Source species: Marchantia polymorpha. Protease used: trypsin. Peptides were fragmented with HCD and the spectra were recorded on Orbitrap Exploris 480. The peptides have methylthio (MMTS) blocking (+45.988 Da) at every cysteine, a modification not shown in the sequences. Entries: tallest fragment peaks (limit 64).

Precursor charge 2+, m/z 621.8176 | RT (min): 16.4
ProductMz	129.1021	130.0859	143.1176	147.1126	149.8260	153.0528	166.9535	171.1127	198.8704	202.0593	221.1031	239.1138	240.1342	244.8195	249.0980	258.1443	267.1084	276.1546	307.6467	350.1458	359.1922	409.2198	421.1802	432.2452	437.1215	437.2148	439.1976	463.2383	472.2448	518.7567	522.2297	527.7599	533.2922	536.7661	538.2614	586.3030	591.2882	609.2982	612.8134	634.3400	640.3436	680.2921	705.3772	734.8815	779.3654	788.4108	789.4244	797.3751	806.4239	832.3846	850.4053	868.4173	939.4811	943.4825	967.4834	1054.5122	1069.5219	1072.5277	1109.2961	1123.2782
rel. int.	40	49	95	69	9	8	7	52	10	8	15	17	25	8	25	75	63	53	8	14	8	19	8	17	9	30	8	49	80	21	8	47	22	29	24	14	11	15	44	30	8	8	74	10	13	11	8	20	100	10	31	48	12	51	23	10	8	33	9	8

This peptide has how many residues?
Peptide length = 12 residues.

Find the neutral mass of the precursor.
Computed: 1241.621 Da. Method: (m/z − 1.00728) × 2.

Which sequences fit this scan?
AVEHTATTGVEK - 99%

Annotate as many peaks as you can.
* 147.11 = y1
* 276.15 = y2
* 432.25 = y4
* 533.29 = y5
* 634.34 = y6
* 705.38 = y7
* 806.42 = y8
* 943.48 = y9
* 472.24 = y9++
* 1072.53 = y10
* 536.77 = y10++
* 586.30 = y11++
* 171.11 = b2
* 437.21 = b4
* 538.26 = b5
* 609.30 = b6
* 868.42 = b9
* 967.48 = b10
* 129.10 = y1-H2O
* 130.09 = y1-NH3
* 258.14 = y2-H2O
* 788.41 = y8-H2O
* 463.24 = y9-H2O++
* 1054.51 = y10-H2O
* 527.76 = y10-H2O++
* 591.29 = b6-H2O
* 850.41 = b9-H2O
* 143.12 = a2
* 409.22 = a4
* 612.81 = precursor-H2O++
* 221.10 = internal HT-H2O
* 239.11 = internal HT
* 249.10 = internal EH-H2O
* 267.11 = internal EH
* 359.19 = internal TTGV

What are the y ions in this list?
y1, y2, y4, y5, y6, y7, y8, y9, y10 and y11.

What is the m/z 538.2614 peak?
The identity of the m/z 538.2614 peak is b5: the first 5 residues (AVEHT), charge 1+.

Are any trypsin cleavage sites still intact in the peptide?
Missed sites: 0.

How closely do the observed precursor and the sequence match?
Since the calculated m/z is 621.8199, the error works out to -3.6 ppm.